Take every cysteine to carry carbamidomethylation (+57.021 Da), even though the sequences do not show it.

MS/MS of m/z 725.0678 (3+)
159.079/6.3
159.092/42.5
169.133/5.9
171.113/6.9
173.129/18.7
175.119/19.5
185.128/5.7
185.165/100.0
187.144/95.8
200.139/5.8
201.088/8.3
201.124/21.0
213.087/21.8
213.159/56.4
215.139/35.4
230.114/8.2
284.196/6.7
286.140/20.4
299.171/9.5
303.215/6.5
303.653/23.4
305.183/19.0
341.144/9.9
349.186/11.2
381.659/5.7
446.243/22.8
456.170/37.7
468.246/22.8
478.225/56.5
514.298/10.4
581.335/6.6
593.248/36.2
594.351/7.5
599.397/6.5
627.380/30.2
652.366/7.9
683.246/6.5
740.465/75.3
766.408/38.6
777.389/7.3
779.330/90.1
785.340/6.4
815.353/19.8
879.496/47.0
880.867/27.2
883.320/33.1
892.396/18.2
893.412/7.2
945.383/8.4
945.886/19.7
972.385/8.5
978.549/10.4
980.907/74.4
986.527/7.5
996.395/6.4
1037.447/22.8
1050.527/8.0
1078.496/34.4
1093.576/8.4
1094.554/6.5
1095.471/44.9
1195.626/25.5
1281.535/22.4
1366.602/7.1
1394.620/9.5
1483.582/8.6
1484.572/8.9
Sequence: KGNTLLLPDQDVLNALYGTK (99%)
Chemical formula: C97H161N25O31; Theoretical neutral mass: 2172.1790 Da; Precursor error: +1.2 ppm; Intensity explained: 20%; Cleavages seen: 11 of 19; Source protein: Glycosyltransferase family 8 protein (IGS65_003045, A0AAX1K3Z9); Protein positions: 186-205; Taxon: Streptococcus mutans; Neutral mass: 2172.182 Da; Order not fixed by the main ion series: K1-L5, P8-Q10, G18-K20
What each peak is: 305.183: y3; 468.246: y4; 514.298: b5; 581.335: y5; 627.380: b6; 652.366: y6; 740.465: b7; 766.408: y7; 879.496: y8; 978.549: y9; 1093.576: y10; 1195.626: b11

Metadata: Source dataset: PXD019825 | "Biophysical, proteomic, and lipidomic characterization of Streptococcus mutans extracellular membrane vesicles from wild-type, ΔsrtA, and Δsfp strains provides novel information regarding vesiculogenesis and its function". Source organism: Streptococcus mutans serotype C. Conditions of this sample: material: cytoplasmic membrane; medium: Terleckyj defined medium; genotype: sfp deletion. For digestion, trypsin was used. Measured on Q Exactive HF.